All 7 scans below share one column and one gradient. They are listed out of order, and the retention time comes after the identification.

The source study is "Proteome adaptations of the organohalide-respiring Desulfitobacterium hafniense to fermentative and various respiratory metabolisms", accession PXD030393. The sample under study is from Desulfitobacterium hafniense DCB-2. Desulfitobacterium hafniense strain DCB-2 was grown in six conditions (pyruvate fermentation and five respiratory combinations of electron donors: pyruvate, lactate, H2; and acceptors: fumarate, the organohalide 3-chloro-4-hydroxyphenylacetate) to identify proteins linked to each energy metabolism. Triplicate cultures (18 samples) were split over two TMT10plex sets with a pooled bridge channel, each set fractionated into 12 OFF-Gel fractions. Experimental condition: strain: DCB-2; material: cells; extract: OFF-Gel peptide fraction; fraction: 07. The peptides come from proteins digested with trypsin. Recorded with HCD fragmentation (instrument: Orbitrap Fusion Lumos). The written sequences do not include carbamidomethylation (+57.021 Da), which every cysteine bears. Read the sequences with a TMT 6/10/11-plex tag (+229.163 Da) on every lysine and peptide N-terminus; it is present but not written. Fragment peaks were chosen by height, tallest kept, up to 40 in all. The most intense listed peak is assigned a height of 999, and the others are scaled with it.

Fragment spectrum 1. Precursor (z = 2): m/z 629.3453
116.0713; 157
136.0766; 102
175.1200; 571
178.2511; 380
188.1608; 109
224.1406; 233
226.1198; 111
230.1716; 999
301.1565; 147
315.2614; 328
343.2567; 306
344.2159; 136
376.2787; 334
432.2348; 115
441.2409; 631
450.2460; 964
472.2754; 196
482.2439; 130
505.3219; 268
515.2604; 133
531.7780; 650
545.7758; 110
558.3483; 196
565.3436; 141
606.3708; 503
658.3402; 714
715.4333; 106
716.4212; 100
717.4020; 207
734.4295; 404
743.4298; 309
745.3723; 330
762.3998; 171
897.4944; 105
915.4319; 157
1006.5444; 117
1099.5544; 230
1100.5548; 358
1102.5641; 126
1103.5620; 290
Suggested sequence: LSQANPQDR
Match confidence: 0.98
Explained peaks: y1 at 175.1200, y4 at 515.2604, y8 at 915.4319, b1 at 343.2567, b3 at 558.3483, b5 at 743.4298, a1 at 315.2614, a5 at 715.4333, tag ion at 230.1716
RT (min): 51.9

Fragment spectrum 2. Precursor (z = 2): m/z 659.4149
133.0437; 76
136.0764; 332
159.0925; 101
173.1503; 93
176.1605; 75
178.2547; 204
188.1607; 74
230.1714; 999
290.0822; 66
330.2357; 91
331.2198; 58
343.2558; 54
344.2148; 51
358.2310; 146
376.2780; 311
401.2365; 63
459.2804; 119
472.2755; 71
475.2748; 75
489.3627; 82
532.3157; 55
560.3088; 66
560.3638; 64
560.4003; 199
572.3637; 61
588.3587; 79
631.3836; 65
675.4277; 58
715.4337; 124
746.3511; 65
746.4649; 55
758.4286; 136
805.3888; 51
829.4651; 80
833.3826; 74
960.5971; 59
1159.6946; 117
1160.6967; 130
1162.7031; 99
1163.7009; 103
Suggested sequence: QTIADALK
Match confidence: 0.99
Explained peaks: y1 at 376.2780, y2 at 489.3627, y3 at 560.4003, y4 at 675.4277, y5 at 746.4649, y7 at 960.5971, b1 at 358.2310, b2 at 459.2804, b3 at 572.3637, b5 at 758.4286, b6 at 829.4651, a1 at 330.2357, tag ion at 230.1714
RT (min): 80.7

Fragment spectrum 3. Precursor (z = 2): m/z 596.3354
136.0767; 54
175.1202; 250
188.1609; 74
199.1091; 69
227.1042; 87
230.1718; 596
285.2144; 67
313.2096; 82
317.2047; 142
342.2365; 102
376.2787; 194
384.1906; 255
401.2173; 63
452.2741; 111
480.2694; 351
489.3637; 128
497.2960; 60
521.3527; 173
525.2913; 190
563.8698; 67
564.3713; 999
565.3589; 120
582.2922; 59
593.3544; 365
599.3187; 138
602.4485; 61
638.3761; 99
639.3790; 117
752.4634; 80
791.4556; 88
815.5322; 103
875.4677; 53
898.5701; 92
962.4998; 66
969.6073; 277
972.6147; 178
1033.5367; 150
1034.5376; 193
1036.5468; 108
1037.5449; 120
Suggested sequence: SYIPTPER
Match confidence: 0.98
Explained peaks: y1 at 175.1202, y3 at 401.2173, y5 at 599.3187, y7 at 875.4677, b1 at 317.2047, b2 at 480.2694, b3 at 593.3544, b5 at 791.4556, y3-NH3 at 384.1906, y5-NH3 at 582.2922, a2 at 452.2741, a3 at 565.3589, imm. Y at 136.0767, tag ion at 230.1718
RT (min): 68.0

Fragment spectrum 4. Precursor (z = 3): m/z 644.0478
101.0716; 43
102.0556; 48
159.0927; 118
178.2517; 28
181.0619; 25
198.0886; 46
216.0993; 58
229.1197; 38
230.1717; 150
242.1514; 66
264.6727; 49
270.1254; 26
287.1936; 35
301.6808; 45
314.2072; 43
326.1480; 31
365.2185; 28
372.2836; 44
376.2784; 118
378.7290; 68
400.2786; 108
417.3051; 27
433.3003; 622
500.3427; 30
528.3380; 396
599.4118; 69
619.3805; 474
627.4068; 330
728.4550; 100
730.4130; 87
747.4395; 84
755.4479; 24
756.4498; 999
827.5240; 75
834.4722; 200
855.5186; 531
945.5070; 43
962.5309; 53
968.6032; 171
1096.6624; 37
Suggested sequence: GIQVEVLQSQWGK
Match confidence: 0.99
Explained peaks: y1 at 376.2784, y2 at 433.3003, y3 at 619.3805, y4 at 747.4395, y5 at 834.4722, y6 at 962.5309, b1 at 287.1936, b2 at 400.2786, b3 at 528.3380, b4 at 627.4068, b5 at 756.4498, b6 at 855.5186, b7 at 968.6032, b8 at 1096.6624, y3-NH3(2+) at 301.6808, y4-NH3 at 730.4130, y6-NH3 at 945.5070, a2 at 372.2836, a3 at 500.3427, a4 at 599.4118, a5 at 728.4550, a6 at 827.5240, internal-QS-H2O at 198.0886, internal-QS at 216.0993, internal-VE at 229.1197, internal-IQ at 242.1514, imm. Q at 101.0716, imm. E at 102.0556, imm. W at 159.0927, tag ion at 230.1717
RT (min): 99.8

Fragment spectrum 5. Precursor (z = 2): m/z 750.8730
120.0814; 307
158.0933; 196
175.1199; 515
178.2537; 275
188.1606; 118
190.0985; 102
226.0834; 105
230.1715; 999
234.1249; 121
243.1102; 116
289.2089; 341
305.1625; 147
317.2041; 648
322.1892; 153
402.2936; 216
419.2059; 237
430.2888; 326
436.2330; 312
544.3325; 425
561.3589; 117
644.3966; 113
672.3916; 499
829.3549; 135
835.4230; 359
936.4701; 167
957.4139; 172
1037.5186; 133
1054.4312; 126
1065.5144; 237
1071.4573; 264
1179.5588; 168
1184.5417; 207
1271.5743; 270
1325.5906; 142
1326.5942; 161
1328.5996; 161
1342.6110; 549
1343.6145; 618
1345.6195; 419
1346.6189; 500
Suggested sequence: SLNQM(diox)TENFR
Match confidence: 0.90
Explained peaks: y1 at 175.1199, y2 at 322.1892, y3 at 436.2330, y6 at 829.3549, y7 at 957.4139, y8 at 1071.4573, y9 at 1184.5417, b1 at 317.2041, b2 at 430.2888, b3 at 544.3325, b4 at 672.3916, b5 at 835.4230, b6 at 936.4701, b7 at 1065.5144, b8 at 1179.5588, y1-NH3 at 158.0933, y2-NH3 at 305.1625, y3-NH3 at 419.2059, y8-NH3 at 1054.4312, a1 at 289.2089, a2 at 402.2936, a4 at 644.3966, a7 at 1037.5186, internal-NQ at 243.1102, imm. F at 120.0814, tag ion at 230.1715
RT (min): 65.4

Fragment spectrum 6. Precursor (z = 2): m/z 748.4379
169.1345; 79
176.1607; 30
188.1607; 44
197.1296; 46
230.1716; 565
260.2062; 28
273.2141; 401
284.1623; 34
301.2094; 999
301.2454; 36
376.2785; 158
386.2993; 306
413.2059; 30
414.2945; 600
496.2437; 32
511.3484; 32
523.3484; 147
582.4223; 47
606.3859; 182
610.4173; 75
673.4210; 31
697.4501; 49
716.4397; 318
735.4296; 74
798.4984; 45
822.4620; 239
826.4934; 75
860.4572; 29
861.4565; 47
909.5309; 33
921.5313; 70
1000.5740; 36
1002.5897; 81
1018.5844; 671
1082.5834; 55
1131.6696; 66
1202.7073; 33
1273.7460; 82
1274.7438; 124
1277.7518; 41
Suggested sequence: AIPVSEM(ox)FK
Match confidence: 0.99
Explained peaks: y1 at 376.2785, y2 at 523.3484, y7 at 1082.5834, b1 at 301.2094, b2 at 414.2945, b3 at 511.3484, b4 at 610.4173, b5 at 697.4501, b6 at 826.4934, y3-CH4SO at 606.3859, y4-CH4SO at 735.4296, y5-CH4SO at 822.4620, y6-CH4SO at 921.5313, y7-CH4SO at 1018.5844, y8-CH4SO at 1131.6696, b7-CH4SO at 909.5309, a1 at 273.2141, a2 at 386.2993, a4 at 582.4223, a6 at 798.4984, parent-CH4SO(2+) at 716.4397, internal-PV-CO at 169.1345, internal-PV at 197.1296, internal-PVS at 284.1623, internal-PVSE at 413.2059, tag ion at 230.1716
RT (min): 84.4

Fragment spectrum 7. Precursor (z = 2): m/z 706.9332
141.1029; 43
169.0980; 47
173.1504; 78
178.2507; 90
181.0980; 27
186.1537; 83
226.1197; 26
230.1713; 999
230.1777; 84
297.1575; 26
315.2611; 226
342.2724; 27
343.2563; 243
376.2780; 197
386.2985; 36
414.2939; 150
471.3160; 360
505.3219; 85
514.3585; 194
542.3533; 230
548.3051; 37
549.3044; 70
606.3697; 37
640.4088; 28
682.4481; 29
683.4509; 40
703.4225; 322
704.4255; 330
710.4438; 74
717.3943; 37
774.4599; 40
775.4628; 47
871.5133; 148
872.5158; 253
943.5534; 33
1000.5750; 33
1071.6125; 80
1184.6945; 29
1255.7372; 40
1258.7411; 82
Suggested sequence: IAGAPAPTEK
Match confidence: 0.99
Explained peaks: y1 at 376.2780, y2 at 505.3219, y3 at 606.3697, y4 at 703.4225, y5 at 774.4599, y6 at 871.5133, b1 at 343.2563, b2 at 414.2939, b3 at 471.3160, b4 at 542.3533, b6 at 710.4438, a1 at 315.2611, a2 at 386.2985, a4 at 514.3585, a6 at 682.4481, internal-AP-CO at 141.1029, internal-AP at 169.0980, internal-GAP at 226.1197, internal-AGAP at 297.1575, tag ion at 230.1713
RT (min): 68.6